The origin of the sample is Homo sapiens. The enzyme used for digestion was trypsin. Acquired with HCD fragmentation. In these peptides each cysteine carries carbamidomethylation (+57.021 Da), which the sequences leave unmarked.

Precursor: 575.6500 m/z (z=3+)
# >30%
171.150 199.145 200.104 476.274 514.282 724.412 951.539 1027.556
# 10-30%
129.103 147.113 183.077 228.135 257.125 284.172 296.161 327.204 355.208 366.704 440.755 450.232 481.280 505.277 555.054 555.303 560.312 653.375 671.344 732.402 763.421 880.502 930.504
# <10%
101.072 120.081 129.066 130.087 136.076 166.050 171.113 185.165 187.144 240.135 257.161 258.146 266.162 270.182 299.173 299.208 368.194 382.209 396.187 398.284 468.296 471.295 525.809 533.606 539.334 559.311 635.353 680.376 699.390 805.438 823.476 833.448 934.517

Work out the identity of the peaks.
{"y1 +K": 147.113, "y6": 635.353, "y7 +P": 732.402, "y7++": 366.704, "y8 +T": 833.448, "y9 +P": 930.504, "y10 +P": 1027.556, "y10++": 514.282, "y14++": 699.390, "y16++ +GA": 763.421, "b2 +AQ": 200.104, "b3 +G": 257.125, "y1-H2O": 129.103, "y1-NH3": 130.087, "y10-H2O++": 505.277, "b2-NH3": 183.077, "b8-H2O": 680.376, "int. AGV": 228.135, "int. GVT-H2O": 240.135, "int. GVT": 258.146, "int. PPT": 296.161, "immonium Q": 101.072}

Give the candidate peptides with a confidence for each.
{"AQGAGVTLPPTPSGSRTK": "high, 99%"}